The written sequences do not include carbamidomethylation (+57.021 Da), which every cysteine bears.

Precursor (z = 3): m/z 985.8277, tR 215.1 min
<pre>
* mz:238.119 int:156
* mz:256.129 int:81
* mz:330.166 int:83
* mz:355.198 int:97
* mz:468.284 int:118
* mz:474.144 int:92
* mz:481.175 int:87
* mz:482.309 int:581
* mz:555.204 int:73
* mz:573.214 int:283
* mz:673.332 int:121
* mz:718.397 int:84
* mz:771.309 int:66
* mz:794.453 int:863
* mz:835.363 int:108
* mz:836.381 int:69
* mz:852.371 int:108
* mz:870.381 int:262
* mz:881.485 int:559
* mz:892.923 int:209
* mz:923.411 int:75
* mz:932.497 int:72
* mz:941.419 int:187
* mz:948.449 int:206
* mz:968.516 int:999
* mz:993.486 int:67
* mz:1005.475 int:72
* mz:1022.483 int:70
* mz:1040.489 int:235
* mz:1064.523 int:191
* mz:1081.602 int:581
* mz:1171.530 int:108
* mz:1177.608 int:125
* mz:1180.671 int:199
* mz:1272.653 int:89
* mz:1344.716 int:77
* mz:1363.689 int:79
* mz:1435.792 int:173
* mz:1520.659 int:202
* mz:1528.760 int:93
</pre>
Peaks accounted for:
- 482.309: y4
- 794.453: y7
- 881.485: y8
- 968.516: y9
- 1081.602: y10
- 1180.671: y11
- 1435.792: y14
- 718.397: y14++
- 573.214: b6
- 771.309: b8
- 870.381: b9
- 941.419: b10
- 1040.489: b11
- 1171.530: b12
- 1520.659: b15
- 555.204: b6-H2O
- 852.371: b9-H2O
- 923.411: b10-H2O
- 1022.483: b11-H2O
- 238.119: int PSA-H2O
- 256.129: int PSA
- 355.198: int PSAV
- 468.284: int PTVAV
- 481.175: int MSFD
Proposed peptide: VDGDGEPTVAVMSFDPSAVLSSPTNPPLR, probability 90%
Formula: C128H203N33O45S; Theoretical neutral mass: 2954.4332 Da; Cleavages seen: 13 of 28; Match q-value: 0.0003; Order not shown by the fragments: V1-E6, P7-T8, S13-D15, P16-A18, P23-N25, P26-R29

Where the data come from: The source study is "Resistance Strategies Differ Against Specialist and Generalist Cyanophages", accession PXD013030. Experimental condition: organism: Synechococcus; treatment: cyanophage infection. enzyme=trypsin. Fragmentation was carried out by HCD, with Q Exactive as the instrument.